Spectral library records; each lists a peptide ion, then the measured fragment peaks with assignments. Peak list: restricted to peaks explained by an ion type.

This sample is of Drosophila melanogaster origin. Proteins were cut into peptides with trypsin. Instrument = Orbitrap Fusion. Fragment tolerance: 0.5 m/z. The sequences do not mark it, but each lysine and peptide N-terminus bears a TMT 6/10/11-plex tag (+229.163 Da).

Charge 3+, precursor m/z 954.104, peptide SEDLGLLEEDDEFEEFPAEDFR
437.21 12% <y3>
731.45 11% <b5>
734.31 100% <y6>
788.13 10% <b12 2+>
844.54 31% <b6>
881.40 39% <y7>
1010.44 21% <y8>
1086.59 24% <b8>
1139.55 20% <y9>
1213.02 11% <b19 2+>
1215.76 10% <b9>
1330.66 9% <b10>
1574.78 20% <b12>
1575.78 18% <b12 13C>
How sure: 99%